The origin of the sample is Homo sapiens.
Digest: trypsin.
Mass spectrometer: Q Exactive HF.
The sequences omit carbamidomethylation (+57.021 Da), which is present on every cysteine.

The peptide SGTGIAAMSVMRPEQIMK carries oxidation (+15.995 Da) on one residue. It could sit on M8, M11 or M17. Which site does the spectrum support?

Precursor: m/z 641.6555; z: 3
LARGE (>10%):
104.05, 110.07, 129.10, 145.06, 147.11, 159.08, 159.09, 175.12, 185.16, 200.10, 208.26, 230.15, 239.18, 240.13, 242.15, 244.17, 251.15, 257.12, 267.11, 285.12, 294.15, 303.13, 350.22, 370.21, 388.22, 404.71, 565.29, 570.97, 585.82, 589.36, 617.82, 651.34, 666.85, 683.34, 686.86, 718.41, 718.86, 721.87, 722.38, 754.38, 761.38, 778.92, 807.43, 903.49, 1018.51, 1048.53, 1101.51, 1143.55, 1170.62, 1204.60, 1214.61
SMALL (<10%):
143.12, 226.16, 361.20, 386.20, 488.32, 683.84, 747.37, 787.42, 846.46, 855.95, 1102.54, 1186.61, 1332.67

The residue carrying it is M17: SGTGIAAMSVMRPEQIM(ox)K. Looking at y2+ at 294.15 and y6+ at 761.38, the match is with M17, not with M11. Evidence: y2+ at 294.15, y10++ at 617.82 and y6+ at 761.38. Fits M17. Does not fit M8.

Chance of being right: 0.99
Fragment annotation: y1+ (147.11); y2+ (294.15); y6+ (761.38); y8+ (1048.53); y10++ (617.82); y11++ (683.34); y12++ (718.86); y13++ (754.38); b2+ (145.06); b4+ (303.13); y1-H2O+ (129.10); y2-CH4SO+ (230.15); y9-H2O++ (565.29); y10-CH4SO++ (585.82); y11-CH4SO++ (651.34); y12-CH4SO++ (686.86); y13-CH4SO++ (722.38); b4-H2O+ (285.12); internal GIA (242.15); imm M (104.05)
Looks chimeric with: LVHLQKWDGQETTLVR (3+, m/z 641.69): y1+ (175.12); b3+ (350.22); y4+ (488.32); y6+ (718.41); y8+ (903.49); y9+ (1018.51); y10+ (1204.60)